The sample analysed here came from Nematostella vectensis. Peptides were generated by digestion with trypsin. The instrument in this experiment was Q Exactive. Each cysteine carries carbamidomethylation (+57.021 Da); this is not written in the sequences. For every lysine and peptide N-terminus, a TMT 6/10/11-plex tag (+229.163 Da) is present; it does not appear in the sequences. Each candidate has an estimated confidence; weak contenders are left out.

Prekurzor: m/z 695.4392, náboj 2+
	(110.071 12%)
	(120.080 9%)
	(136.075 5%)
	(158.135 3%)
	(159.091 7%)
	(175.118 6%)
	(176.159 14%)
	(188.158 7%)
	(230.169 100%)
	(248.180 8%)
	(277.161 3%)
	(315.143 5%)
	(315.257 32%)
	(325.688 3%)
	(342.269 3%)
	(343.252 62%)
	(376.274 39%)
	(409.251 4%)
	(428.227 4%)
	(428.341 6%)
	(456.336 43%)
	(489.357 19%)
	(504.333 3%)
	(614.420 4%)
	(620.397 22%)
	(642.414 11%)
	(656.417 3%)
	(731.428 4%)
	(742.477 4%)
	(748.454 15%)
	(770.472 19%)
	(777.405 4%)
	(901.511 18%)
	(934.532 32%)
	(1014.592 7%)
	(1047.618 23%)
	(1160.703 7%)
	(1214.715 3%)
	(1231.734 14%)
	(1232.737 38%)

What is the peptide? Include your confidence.
1. IIWQMIK | 99%

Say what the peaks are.
immonium W = 159.091, cleaved tag = 230.169, internal-WQ = 315.143, a(1) = 315.257, b(1) = 343.252, y(1) = 376.274, internal-IWQ = 428.227, a(2) = 428.341, b(2) = 456.336, y(2) = 489.357, a(3) = 614.420, y(3) = 620.397, b(3) = 642.414, y(4)-17 = 731.428, a(4) = 742.477, y(4) = 748.454, b(4) = 770.472, b(5) = 901.511, y(5) = 934.532, b(6) = 1014.592, y(6) = 1047.618

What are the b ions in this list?
b1, b2, b3, b4, b5 and b6.

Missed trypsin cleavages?
Count: 0.

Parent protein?
Isocitrate dehydrogenase [NADP] (NEMVEDRAFT_v1g205753, A7S2F7), residues 4 to 10.

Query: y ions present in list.
y1, y2, y3, y4, y5 and y6.